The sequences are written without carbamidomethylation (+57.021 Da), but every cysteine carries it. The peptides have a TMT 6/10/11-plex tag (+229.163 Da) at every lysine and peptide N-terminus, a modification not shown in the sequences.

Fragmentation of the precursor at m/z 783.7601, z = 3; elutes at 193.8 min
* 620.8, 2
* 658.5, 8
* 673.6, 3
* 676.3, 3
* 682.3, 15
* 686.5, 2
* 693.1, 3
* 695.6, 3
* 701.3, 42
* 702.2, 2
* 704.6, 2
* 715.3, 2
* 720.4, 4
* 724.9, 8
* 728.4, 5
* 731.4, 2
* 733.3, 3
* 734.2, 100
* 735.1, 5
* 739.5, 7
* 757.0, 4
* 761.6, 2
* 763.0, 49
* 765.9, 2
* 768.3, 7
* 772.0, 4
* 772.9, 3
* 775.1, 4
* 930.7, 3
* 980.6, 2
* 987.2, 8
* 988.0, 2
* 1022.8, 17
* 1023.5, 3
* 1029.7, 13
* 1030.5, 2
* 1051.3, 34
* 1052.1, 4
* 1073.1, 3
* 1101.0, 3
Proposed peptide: TKVIESTQDLGNDLAGVM
Estimated probability: 0.55
Not ruled out: other, 0.45
Annotated peaks:
* 620.8, 2 = none
* 658.5, 8 = none
* 673.6, 3 = none
* 676.3, 3 = none
* 682.3, 15 = none
* 686.5, 2 = none
* 693.1, 3 = none
* 695.6, 3 = none
* 701.3, 42 = none
* 702.2, 2 = none
* 704.6, 2 = none
* 715.3, 2 = none
* 720.4, 4 = none
* 724.9, 8 = none
* 728.4, 5 = none
* 731.4, 2 = none
* 733.3, 3 = none
* 734.2, 100 = none
* 735.1, 5 = none
* 739.5, 7 = none
* 757.0, 4 = none
* 761.6, 2 = none
* 763.0, 49 = none
* 765.9, 2 = none
* 768.3, 7 = none
* 772.0, 4 = none
* 772.9, 3 = none
* 775.1, 4 = none
* 930.7, 3 = none
* 980.6, 2 = none
* 987.2, 8 = b14++
* 988.0, 2 = none
* 1022.8, 17 = b15++
* 1023.5, 3 = none
* 1029.7, 13 = b5
* 1030.5, 2 = b5 isotope
* 1051.3, 34 = b16++
* 1052.1, 4 = none
* 1073.1, 3 = none
* 1101.0, 3 = none

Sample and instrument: Species sampled: Rattus norvegicus. Sample conditions: strain: Han Wistar (RjHan:WI); time: 12 weeks on diet; diet: CDAA and CSAA animals mixed in one TMT plex. Digestion was done with trypsin. Note that the data were acquired on Orbitrap Fusion Lumos with CID fragmentation. Fragment m/z values are accurate only to about 0.5.